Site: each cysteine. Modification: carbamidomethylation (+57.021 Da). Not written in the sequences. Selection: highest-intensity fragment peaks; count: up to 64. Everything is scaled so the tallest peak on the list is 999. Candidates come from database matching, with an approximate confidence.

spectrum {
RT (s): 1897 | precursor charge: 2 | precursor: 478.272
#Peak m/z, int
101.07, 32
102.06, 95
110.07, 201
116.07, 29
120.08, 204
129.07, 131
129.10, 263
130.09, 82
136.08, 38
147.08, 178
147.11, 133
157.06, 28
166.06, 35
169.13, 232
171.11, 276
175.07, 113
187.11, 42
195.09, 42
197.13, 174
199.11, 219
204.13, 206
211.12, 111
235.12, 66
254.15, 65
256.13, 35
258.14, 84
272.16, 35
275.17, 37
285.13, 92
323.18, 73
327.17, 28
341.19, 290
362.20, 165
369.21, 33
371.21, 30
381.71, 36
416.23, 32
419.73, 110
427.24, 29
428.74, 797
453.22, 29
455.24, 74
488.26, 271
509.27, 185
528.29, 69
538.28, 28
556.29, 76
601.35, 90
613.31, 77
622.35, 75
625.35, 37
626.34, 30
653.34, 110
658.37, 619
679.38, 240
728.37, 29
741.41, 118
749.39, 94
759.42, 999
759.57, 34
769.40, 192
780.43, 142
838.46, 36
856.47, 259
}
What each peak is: y1 +K 147.11, y2 +G 204.13, y3 +H 341.19, y4 +F 488.26, y5 +I 601.35, y6 +G 658.37, y7 +T 759.42, y8 +P 856.47, y8++ 428.74, b2 +VP 197.13, y1-H2O 129.10, y1-NH3 130.09, y2-NH3 187.11, y3-H2O 323.18, y7-H2O 741.41, y7-H2O++ 371.21, y8-H2O 838.46, y8-H2O++ 419.73, a2 169.13, internal GI 171.11, internal HG 195.09, internal PT 199.11, internal TGI-H2O 254.15, internal PTG 256.13, internal TGI 272.16, internal FH 285.13, internal PTGI 369.21, internal GIFH 455.24, internal PTGIFH 653.34, imm(H) 110.07, imm(F) 120.08
Peptide call: VPTGIFHGK (99%)
PTMs: none
Elemental formula: C45H70N12O11
Explained intensity: 70%
Backbone bonds with an ion: 8 of 8
Protein: Hydrolase (CD630_28640, Q183V0)
Order not shown by the fragments: none

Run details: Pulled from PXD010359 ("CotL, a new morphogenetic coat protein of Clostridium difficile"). Sample source (organism): Clostridioides difficile 630. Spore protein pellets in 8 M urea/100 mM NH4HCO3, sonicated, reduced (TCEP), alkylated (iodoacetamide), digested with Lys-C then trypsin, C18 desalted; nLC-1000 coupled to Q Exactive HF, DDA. Conditions of this sample: strain: 630; material: spores; extract: total spore proteins, urea 8 M. The protease here was trypsin. How were the spectra acquired? On Q Exactive HF, using HCD.